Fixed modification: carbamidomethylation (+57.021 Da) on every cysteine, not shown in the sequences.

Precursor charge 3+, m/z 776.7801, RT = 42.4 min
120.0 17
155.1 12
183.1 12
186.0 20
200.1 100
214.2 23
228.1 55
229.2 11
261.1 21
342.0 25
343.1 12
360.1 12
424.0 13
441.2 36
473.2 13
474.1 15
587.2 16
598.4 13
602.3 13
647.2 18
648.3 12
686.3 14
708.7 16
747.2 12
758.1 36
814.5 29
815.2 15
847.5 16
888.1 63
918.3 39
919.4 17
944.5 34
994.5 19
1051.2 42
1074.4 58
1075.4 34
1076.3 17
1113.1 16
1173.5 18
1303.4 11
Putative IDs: {"NINVIFIVLEVGVATVTKENR": 0.99}
Chemical formula: C105H178N28O31
Calculated monoisotopic mass: 2327.3213 Da
Intensity explained: 72%
Backbone bonds with an ion: 11 of 20
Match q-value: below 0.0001
Precursor neutral mass: 2327.318 Da
Order not shown by the fragments: N1-I2, F6-I7, L9-E10, G12-V13, T15-V16, T17-R21
Peaks accounted for:
  120.0 Imm-F
  200.1 a(2)
  228.1 b(2)
  342.0 b(3)
  424.0 b(4)-NH3 or y(7)^2
  441.2 b(4)
  587.2 y(11)^2
  647.2 y(5)
  708.7 y(13)^2
  758.1 y(14)^2
  814.5 y(15)^2 or b(7)
  847.5 y(7)
  888.1 y(16)^2
  918.3 y(8)
  919.4 y(8) 13C
  944.5 y(17)^2
  994.5 y(18)^2
  1051.2 y(19)^2
  1074.4 y(10)
  1075.4 y(10) 13C
  1173.5 y(11)

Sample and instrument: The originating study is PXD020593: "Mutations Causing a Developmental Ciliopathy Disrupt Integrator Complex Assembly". Species listed for the study: Drosophila melanogaster and Homo sapiens. The sample: strain: S2. Proteins were cut into peptides with trypsin. Spectra were acquired on Orbitrap Fusion. Fragments were measured at unit resolution, so match them within 0.5 m/z.